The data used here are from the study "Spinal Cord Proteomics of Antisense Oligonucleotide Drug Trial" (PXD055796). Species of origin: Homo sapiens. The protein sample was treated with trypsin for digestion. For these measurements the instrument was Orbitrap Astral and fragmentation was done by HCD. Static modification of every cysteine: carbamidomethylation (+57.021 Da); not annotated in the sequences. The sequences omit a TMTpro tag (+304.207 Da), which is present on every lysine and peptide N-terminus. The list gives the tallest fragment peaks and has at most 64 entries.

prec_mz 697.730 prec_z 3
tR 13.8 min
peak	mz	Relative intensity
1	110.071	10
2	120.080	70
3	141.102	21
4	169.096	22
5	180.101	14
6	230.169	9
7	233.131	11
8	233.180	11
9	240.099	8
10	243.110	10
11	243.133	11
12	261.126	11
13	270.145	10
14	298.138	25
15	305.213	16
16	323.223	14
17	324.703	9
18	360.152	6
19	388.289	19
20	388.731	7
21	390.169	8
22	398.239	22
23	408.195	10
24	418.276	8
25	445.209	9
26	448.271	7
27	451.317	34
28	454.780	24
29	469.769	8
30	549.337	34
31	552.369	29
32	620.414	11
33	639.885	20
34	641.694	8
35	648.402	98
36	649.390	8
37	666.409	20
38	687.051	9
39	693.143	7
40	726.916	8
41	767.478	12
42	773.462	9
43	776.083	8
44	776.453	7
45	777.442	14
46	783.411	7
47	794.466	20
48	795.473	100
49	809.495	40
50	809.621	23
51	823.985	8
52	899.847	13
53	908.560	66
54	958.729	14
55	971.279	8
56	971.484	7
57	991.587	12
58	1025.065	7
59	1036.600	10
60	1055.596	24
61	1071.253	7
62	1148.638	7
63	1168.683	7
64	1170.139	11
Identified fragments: 451.317 -> y(1) +K, 552.369 -> y(2) +T, 666.409 -> y(3) +N, 794.466 -> y(4) +Q, 1036.600 -> y(6) +IE, 549.337 -> b(2) +PF, 648.402 -> b(3) +V, 795.473 -> b(4) +F, 908.560 -> b(5) +L, 1055.596 -> b(6) +M[Oxidation], 1168.683 -> b(7) +I, 649.390 -> y(3)-NH3, 324.703 -> y(3)-H2O++, 776.453 -> y(4)-H2O, 777.442 -> y(4)-NH3, 388.731 -> y(4)-H2O++, 620.414 -> a(3), 767.478 -> a(4), 233.131 -> int(LM[Oxidation]-CO), 243.110 -> int(QN), 243.133 -> int(IE), 261.126 -> int(LM[Oxidation]), 390.169 -> int(M[Oxidation]IE), 408.195 -> int(FLM[Oxidation]), 120.080 -> F immonium, 305.213 -> intact tag
Interpretation: PFVFLM[Oxidation]IEQNTK
ID confidence: 99%
Modifications: oxidation on M6 | Elemental formula: C85[13C]14H157N17[15N]4O25S | Calculated mass: 2090.1731 Da | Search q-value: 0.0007 | Source protein: Alpha-1-antitrypsin (SERPINA1, P01009) | Residues: 393-404 | Protein's organism: Homo sapiens | Residues the ladder does not order: P1-F2